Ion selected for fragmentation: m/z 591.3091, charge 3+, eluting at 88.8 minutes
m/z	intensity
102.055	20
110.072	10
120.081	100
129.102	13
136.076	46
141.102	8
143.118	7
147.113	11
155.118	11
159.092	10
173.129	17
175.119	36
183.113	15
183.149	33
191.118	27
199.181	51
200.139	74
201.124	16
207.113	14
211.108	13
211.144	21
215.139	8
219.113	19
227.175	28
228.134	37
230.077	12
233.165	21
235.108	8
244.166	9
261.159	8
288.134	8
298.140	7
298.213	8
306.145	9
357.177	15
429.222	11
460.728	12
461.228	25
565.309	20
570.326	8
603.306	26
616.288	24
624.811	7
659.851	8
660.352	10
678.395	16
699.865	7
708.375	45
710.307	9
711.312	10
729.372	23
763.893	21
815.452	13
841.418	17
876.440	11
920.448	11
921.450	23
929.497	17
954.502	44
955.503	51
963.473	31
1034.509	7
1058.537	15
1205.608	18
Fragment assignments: {"175.119": "y1 +R", "565.309": "y4 +NYL", "678.395": "y5 +I", "815.452": "y6 +H", "929.497": "y7 +N", "1058.537": "y8 +E", "1205.608": "y9 +F", "603.306": "y9 2+", "659.851": "y10 2+ +L", "708.375": "y11 2+ +P", "228.134": "b2 +NL", "357.177": "b3 +E", "699.865": "y11-NH3 2+", "763.893": "y12-H2O 2+", "211.108": "b2-NH3", "200.139": "a2", "183.149": "int. PL-CO", "211.144": "int. PL", "233.165": "int. LF-CO", "261.159": "int. LF", "102.055": "imm(E)", "110.072": "imm(H)", "120.081": "imm(F)", "136.076": "imm(Y)", "660.352": "y10 2+ M+1"}
Potential peptides:
  NLEPLFENHINYLR, 99%
Elemental formula: C81H122N22O23
Monoisotopic mass: 1770.9053 Da
Precursor error: +0.1 ppm
Share of listed intensity explained: 50%
Cleavages seen: 10 of 13
Protein: Keratin, type II cytoskeletal 3 (KRT3, P12035)
Taxon: Homo sapiens

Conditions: The sample is from Homo sapiens. Experimental condition: material: saliva; clinical group: healthy; fraction: 2. MS2 fragmentation method: HCD.